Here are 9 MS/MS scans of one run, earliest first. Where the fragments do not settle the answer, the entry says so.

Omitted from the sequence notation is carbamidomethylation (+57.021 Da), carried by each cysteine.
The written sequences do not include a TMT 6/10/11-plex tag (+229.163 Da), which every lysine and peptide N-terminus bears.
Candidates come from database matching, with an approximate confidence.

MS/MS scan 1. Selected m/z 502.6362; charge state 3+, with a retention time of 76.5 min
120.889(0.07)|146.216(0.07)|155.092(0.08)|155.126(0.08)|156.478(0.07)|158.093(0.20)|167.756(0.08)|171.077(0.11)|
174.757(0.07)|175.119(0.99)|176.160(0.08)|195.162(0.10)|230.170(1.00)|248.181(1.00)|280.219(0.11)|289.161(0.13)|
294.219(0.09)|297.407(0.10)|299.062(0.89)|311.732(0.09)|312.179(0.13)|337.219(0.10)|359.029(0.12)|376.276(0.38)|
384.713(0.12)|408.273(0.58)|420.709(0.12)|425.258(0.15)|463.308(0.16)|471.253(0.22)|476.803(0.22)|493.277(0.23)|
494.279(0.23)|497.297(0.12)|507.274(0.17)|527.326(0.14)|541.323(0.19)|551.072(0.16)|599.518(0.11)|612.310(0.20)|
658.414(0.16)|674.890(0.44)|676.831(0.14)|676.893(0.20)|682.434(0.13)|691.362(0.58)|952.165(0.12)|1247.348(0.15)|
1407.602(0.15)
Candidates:
1) KIDHELHR (0.99)
Bond coverage: 6 of 7; Protein's organism: Homo sapiens
Marked peaks: 158.093: y1-NH3+; 175.119: y1+; 230.170: whole tag; 294.219: b1++; 312.179: y2+; 408.273: b3++; 425.258: y3+; 476.803: b4++; 541.323: b5++; 691.362: y5+

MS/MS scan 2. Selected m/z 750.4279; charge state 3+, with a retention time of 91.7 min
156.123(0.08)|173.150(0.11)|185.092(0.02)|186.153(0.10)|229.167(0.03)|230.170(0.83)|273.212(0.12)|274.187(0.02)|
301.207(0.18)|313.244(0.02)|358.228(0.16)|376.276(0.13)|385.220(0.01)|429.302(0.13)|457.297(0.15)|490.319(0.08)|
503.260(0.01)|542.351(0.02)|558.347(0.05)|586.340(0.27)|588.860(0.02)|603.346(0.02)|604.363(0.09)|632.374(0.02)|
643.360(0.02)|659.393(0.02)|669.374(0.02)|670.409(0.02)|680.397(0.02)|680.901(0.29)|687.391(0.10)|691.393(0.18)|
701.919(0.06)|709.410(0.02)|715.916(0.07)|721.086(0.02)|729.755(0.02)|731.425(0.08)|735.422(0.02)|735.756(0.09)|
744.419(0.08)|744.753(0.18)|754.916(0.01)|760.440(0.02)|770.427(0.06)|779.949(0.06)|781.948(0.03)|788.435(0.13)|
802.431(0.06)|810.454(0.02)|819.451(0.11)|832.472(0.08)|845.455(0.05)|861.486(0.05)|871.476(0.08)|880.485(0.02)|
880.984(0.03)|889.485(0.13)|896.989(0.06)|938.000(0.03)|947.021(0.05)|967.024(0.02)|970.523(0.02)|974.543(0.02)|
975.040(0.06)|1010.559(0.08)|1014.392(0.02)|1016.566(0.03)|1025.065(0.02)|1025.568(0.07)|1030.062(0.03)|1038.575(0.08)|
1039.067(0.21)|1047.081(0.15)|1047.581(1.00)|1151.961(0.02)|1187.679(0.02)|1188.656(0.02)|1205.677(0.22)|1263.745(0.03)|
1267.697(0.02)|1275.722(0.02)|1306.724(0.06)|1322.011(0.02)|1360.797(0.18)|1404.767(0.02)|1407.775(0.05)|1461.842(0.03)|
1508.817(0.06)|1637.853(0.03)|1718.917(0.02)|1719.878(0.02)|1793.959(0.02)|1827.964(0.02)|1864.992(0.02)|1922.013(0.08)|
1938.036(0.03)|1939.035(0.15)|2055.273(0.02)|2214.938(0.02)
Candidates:
1) AGVETTTPSKQSNNK (0.99)
Bond coverage: 14 of 14
Marked peaks: 185.092: int. PS; 230.170: whole tag; 273.212: a1+; 301.207: b1+; 358.228: b2+; 376.276: y1+; 429.302: a3+; 457.297: b3+; 490.319: y2+; 542.351: int. PSK; 558.347: a4+; 586.340: b4+; 588.860: y6++; 604.363: y3+; 632.374: y7++; 659.393: a5+; 669.374: b5-H2O+; 670.409: int. PSKQ; 680.901: y8++; 687.391: b5+; 691.393: y4+; 715.916: b10++; 731.425: y9++; 744.419: precursor-H2O+++; 744.753: precursor-NH3+++; 760.440: a6+; 770.427: b6-H2O+; 779.949: b11++; 781.948: y10++; 788.435: b6+; 802.431: y5-NH3+; 819.451: y5+; 832.472: y11++; 861.486: a7+; 871.476: b7-H2O+; 880.485: b13++; 880.984: b13++ isotope; 889.485: b7+; 896.989: y12++; 975.040: y14++; 1263.745: y7+; 1360.797: y8+; 1461.842: y9+

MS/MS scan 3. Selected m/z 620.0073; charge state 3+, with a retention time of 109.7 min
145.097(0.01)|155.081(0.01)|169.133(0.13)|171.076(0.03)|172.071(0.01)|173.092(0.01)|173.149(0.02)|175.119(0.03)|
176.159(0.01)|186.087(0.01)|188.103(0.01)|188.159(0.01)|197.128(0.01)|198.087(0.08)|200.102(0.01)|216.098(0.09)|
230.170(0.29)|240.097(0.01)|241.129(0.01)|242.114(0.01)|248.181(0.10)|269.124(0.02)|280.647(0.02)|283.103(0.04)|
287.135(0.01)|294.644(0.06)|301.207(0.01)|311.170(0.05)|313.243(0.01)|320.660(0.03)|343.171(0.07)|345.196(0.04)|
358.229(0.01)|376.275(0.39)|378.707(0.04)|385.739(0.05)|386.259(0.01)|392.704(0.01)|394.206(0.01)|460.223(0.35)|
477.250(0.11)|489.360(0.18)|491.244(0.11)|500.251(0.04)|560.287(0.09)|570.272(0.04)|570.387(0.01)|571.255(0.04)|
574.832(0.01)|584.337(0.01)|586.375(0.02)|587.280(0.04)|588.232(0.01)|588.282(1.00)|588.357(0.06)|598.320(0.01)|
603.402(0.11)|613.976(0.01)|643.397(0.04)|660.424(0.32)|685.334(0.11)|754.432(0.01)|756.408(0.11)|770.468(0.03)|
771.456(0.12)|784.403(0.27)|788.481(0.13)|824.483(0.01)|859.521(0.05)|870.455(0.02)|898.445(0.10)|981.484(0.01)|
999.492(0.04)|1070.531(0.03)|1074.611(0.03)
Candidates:
1) DDQPVNTAQGNLK (0.99)
Bond coverage: 12 of 12; Protein's organism: Homo sapiens
Marked peaks: 145.097: int. TA-CO; 155.081: int. TA-H2O; 169.133: int. PV-CO; 172.071: int. GN; 173.092: int. TA; 186.087: int. QG; 188.103: int. NT-CO; 197.128: int. PV; 198.087: int. NT-H2O; 200.102: int. AQ; 216.098: int. NT; 230.170: whole tag; 269.124: int. NTA-H2O; 287.135: int. NTA; 311.170: int. PVN; 345.196: b1+; 376.275: y1+; 460.223: b2+; 489.360: y2+; 560.287: a3+; 570.272: b3-H2O+; 571.255: b3-NH3+; 586.375: y3-NH3+; 588.282: b3+; 603.402: y3+; 643.397: y4-NH3+; 660.424: y4+; 685.334: b4+; 756.408: a5+; 771.456: y5-NH3+; 784.403: b5+; 788.481: y5+; 859.521: y6+; 870.455: a6+; 898.445: b6+; 981.484: b7-H2O+; 999.492: b7+; 1070.531: b8+; 1074.611: y8+

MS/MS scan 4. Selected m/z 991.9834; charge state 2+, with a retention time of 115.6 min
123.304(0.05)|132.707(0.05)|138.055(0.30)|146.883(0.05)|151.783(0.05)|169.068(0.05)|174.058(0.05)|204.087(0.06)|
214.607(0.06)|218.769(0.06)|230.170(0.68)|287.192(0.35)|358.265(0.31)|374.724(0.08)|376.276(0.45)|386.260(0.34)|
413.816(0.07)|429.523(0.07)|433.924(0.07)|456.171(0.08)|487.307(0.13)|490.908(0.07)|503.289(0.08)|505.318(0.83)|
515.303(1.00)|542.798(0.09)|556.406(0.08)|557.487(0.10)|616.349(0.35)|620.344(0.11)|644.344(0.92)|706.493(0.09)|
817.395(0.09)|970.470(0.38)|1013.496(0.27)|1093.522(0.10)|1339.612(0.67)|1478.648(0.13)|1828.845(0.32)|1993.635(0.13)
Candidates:
1) GVEEPGGDEYTDEK (0.99)
Bond coverage: 8 of 13; Protein's organism: Homo sapiens
Marked peaks: 230.170: whole tag; 287.192: b1+; 358.265: a2+; 376.276: y1+; 386.260: b2+; 456.171: int. PGGDE; 487.307: a3+; 505.318: y2+; 515.303: b3+; 616.349: a4+; 620.344: y3+; 644.344: b4+; 970.470: b8+; 1013.496: y6+; 1339.612: y10+; 1478.648: b12+

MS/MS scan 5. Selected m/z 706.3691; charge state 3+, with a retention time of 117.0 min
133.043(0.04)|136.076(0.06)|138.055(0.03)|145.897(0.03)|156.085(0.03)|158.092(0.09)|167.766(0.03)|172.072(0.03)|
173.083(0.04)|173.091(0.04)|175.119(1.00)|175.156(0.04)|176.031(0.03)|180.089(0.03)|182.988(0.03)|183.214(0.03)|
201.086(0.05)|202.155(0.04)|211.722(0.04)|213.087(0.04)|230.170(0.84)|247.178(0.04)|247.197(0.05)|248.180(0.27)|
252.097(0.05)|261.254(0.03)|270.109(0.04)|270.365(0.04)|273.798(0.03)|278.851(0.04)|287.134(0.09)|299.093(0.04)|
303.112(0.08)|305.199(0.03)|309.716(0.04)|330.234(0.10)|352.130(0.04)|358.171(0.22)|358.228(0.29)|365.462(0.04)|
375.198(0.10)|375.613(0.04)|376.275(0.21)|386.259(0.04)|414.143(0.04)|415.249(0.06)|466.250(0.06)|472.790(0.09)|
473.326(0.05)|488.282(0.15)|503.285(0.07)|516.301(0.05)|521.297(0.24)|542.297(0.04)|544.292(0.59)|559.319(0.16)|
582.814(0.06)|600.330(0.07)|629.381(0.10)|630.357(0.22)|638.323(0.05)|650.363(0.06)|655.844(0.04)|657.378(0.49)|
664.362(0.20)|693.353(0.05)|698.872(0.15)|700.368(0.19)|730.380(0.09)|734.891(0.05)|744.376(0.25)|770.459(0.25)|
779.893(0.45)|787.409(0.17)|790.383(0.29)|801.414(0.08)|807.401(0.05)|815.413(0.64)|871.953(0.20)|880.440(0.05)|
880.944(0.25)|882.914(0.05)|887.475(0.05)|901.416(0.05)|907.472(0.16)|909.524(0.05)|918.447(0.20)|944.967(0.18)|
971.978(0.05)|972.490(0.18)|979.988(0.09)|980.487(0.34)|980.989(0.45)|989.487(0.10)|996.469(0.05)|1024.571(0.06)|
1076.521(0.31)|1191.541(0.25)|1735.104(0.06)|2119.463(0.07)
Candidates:
1) QGELIRDSAQCAAIAER (0.99)
Bond coverage: 16 of 16; Protein's organism: Homo sapiens
Marked peaks: 133.043: imm(C(cam)); 158.092: y1-NH3+; 173.091: int. AE-CO; 175.119: y1+; 201.086: int. AE; 230.170: whole tag; 287.134: y2-NH3+; 303.112: int. CAA; 330.234: a1+; 358.171: y3-NH3+; 358.228: b1+; 375.198: y3+; 415.249: b2+; 488.282: y4+; 516.301: a3+; 521.297: b7++; 542.297: y5-NH3+; 544.292: b3+; 559.319: y5+; 600.330: b9++; 629.381: a4+; 630.357: y6+; 655.844: b10-NH3++; 657.378: b4+; 664.362: b10++; 700.368: precursor-H2O+++; 744.376: b11++; 770.459: b5+; 779.893: b12++; 787.409: y14++; 790.383: y7+; 815.413: b13++; 871.953: b14++; 880.440: y16++; 901.416: y8-NH3+; 907.472: b15++; 918.447: y8+; 989.487: y9+; 1024.571: b7-NH3+; 1076.521: y10+; 1191.541: y11+

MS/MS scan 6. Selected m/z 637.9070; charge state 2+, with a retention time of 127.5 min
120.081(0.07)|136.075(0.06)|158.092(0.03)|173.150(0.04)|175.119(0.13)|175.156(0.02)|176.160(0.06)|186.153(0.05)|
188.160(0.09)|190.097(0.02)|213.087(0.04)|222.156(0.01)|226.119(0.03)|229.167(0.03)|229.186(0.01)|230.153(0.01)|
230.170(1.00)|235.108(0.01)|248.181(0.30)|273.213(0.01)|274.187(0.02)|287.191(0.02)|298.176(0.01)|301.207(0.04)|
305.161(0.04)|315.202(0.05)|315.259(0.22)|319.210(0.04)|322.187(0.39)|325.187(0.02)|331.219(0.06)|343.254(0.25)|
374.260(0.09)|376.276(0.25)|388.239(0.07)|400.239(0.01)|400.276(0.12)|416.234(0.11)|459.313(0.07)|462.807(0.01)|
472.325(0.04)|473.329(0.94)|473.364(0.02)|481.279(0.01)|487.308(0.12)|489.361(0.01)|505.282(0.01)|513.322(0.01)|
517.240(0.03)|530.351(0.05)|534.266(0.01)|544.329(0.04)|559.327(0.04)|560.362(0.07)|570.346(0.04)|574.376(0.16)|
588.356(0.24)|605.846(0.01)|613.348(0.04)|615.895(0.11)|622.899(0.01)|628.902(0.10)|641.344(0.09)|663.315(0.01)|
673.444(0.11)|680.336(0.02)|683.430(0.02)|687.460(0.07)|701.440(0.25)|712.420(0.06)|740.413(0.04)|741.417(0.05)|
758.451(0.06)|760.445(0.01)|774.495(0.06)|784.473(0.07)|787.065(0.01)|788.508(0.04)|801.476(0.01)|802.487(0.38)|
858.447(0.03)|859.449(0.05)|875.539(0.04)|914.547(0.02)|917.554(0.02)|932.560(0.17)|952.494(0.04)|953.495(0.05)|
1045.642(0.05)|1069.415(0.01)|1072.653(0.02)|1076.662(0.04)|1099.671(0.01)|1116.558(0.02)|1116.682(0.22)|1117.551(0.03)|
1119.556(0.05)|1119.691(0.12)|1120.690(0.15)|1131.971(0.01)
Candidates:
1) LGSTLTPK (0.99)
Bond coverage: 7 of 7; Protein's organism: Homo sapiens
Marked peaks: 230.170: whole tag; 315.259: a1+; 343.254: b1+; 376.276: y1+; 400.276: b2+; 459.313: a3+; 473.329: y2+; 487.308: b3+; 560.362: a4+; 570.346: b4-H2O+; 574.376: y3+; 588.356: b4+; 628.902: precursor-H2O++; 673.444: a5+; 683.430: b5-H2O+; 687.460: y4+; 701.440: b5+; 774.495: a6+; 784.473: b6-H2O+; 788.508: y5+; 802.487: b6+; 875.539: y6+; 914.547: y7-H2O+; 932.560: y7+

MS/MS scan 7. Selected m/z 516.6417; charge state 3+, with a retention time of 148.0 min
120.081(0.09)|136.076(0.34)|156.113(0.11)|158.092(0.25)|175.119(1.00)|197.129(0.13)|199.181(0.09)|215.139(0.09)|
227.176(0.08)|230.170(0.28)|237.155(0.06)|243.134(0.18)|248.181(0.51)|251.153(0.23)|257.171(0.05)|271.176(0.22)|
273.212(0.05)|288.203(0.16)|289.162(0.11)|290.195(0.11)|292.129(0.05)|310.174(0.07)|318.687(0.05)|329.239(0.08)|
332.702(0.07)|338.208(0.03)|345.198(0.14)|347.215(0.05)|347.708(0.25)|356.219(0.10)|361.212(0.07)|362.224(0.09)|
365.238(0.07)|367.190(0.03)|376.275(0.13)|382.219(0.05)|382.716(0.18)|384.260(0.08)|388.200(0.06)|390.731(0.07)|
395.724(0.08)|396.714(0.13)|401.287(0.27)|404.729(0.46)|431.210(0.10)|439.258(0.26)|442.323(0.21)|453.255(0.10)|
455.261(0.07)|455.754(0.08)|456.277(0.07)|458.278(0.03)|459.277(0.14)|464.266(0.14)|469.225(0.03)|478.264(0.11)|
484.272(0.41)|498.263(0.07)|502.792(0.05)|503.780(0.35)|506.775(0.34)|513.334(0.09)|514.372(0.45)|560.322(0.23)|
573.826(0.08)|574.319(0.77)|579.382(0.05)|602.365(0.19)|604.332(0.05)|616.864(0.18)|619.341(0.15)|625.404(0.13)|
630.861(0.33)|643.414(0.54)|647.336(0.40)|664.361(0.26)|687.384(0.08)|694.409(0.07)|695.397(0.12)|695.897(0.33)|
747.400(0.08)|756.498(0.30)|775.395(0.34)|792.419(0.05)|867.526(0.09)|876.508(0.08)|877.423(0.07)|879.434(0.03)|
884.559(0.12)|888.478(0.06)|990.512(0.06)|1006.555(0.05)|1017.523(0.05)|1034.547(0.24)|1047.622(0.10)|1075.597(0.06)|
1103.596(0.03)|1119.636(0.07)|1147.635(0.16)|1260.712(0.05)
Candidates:
1) DRYQIELLLR (0.99)
Bond coverage: 9 of 9; Protein's organism: Homo sapiens
Marked peaks: 136.076: imm(Y); 158.092: y1-NH3+; 175.119: y1+; 199.181: int. LL-CO; 215.139: int. IE-CO; 227.176: int. LL; 230.170: whole tag; 243.134: int. IE; 251.153: b2++; 271.176: y2-NH3+; 288.203: y2+; 292.129: int. YQ; 338.208: int. IEL-H2O; 345.198: b1+; 356.219: int. IEL; 384.260: y3-NH3+; 388.200: b4-NH3++; 396.714: b4++; 401.287: y3+; 453.255: b5++; 484.272: b2-NH3+; 514.372: y4+; 574.319: b7++; 602.365: y9++; 625.404: y5-H2O+; 630.861: b8++; 643.414: y5+; 647.336: b3-NH3+; 664.361: b3+; 756.498: y6+; 775.395: b4-NH3+; 792.419: b4+; 867.526: y7-NH3+; 884.559: y7+; 888.478: b5-NH3+; 1006.555: a6+; 1017.523: b6-NH3+; 1034.547: b6+; 1047.622: y8+; 1119.636: a7+; 1147.635: b7+; 1260.712: b8+

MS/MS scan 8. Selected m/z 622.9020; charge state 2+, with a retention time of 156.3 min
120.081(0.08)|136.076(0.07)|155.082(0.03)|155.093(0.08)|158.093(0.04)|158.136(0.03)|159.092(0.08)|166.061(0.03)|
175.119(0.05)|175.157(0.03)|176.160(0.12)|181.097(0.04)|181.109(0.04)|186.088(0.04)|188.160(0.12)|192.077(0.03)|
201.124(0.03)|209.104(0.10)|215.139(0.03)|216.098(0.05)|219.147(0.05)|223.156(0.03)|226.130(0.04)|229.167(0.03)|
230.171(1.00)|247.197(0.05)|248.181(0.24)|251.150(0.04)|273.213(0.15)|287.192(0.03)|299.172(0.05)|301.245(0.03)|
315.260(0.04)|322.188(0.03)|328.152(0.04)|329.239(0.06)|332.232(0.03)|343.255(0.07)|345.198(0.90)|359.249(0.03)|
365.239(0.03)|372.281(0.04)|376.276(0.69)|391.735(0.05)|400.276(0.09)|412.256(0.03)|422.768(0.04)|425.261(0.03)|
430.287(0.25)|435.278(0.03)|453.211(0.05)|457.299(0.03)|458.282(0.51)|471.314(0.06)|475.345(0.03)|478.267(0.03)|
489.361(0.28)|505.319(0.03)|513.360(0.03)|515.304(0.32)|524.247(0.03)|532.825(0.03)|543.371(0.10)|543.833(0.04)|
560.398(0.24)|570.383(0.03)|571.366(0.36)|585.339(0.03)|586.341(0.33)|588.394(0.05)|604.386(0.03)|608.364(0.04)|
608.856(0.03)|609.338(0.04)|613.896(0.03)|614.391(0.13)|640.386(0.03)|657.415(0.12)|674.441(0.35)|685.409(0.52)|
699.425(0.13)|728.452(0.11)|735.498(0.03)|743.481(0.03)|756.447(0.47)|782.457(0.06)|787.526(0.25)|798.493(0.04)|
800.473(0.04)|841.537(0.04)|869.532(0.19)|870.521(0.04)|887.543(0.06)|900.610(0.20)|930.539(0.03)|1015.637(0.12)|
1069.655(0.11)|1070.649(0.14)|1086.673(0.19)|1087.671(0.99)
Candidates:
1) DLLNALK (0.80)
2) DILNAIK (0.15)
The sequence fits with Ile and with Leu.
Marked peaks (first sequence): 158.093: int. NA-CO; 186.088: int. NA; 230.171: whole tag; 299.172: int. LNA; 345.198: b1+; 359.249: y1-NH3+; 376.276: y1+; 412.256: int. LLNA; 430.287: a2+; 458.282: b2+; 489.361: y2+; 543.371: a3+; 560.398: y3+; 571.366: b3+; 613.896: precursor-H2O++; 614.391: precursor-NH3++; 657.415: y4-NH3+; 674.441: y4+; 685.409: b4+; 728.452: a5+; 756.447: b5+; 787.526: y5+; 841.537: a6+; 869.532: b6+; 900.610: y6+

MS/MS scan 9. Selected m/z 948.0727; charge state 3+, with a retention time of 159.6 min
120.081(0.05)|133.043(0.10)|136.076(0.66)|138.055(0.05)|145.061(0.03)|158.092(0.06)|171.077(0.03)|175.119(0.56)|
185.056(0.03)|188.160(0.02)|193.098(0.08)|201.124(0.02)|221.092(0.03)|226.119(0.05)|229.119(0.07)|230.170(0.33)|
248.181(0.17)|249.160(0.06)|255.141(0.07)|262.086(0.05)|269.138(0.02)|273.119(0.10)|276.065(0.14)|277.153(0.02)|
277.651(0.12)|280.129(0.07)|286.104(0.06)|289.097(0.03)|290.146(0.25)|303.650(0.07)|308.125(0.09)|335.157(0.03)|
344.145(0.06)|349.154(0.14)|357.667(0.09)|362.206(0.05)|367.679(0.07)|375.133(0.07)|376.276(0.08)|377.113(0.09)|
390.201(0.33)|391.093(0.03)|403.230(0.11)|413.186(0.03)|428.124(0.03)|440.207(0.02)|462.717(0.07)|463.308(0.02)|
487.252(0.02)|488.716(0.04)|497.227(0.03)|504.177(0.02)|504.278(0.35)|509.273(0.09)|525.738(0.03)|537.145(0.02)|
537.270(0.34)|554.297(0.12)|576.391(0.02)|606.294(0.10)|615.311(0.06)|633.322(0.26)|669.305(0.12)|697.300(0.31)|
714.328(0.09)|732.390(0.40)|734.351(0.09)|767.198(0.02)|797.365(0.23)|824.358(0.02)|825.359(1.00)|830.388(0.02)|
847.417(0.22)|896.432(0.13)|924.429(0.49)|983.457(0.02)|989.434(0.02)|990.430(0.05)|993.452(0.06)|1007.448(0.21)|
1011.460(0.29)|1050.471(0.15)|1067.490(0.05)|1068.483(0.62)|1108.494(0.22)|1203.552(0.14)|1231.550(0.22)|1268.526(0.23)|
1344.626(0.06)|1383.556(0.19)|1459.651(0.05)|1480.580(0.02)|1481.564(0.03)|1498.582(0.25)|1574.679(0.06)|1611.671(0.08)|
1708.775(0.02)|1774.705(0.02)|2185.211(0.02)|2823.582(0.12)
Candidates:
1) CFCQVSGYLDDCTCDVETIDR (0.99)
Bond coverage: 20 of 20; Protein's organism: Homo sapiens
Marked peaks: 120.081: imm(F); 133.043: imm(C(cam)); 136.076: imm(Y); 145.061: int. SG; 158.092: y1-NH3+; 175.119: y1+; 193.098: int. GY-CO; 201.124: int. LD-CO; 221.092: int. GY; 229.119: int. LD; 230.170: whole tag; 249.160: int. YL-CO; 262.086: int. CT; 273.119: y2-NH3+; 276.065: int. DC; 277.153: int. YL; 289.097: int. CQ; 290.146: y2+; 308.125: int. SGY; 344.145: int. LDD; 362.206: a1+; 375.133: int. CDV; 377.113: int. DCT; 390.201: b1+; 391.093: int. DDC; 403.230: y3+; 487.252: y4-NH3+; 504.177: int. LDDC; 504.278: y4+; 509.273: a2+; 537.145: int. DCTC; 537.270: b2+; 615.311: y5-H2O+; 633.322: y5+; 669.305: a3+; 697.300: b3+; 732.390: y6+; 797.365: a4+; 825.359: b4+; 830.388: y7-NH3+; 847.417: y7+; 896.432: a5+; 924.429: b5+; 989.434: y8-H2O+; 990.430: y8-NH3+; 993.452: b6-H2O+; 1007.448: y8+; 1011.460: b6+; 1050.471: b7-H2O+; 1068.483: b7+; 1108.494: y9+; 1203.552: a8+; 1231.550: b8+; 1268.526: y10+; 1344.626: b9+; 1383.556: y11+; 1459.651: b10+; 1480.580: y12-H2O+; 1481.564: y12-NH3+; 1498.582: y12+; 1574.679: b11+; 1611.671: y13+

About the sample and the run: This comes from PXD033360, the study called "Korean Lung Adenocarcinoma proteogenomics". In terms of species, the sample is from Homo sapiens. Sample details: material: lung tissue; clinical group: never-smoker lung adenocarcinoma without EGFR or ALK alteration; extract: tryptic peptides, high-pH reversed-phase fraction, global proteome; fraction: 22. The sample was digested using trypsin. Instrument = Q Exactive; fragmentation = HCD.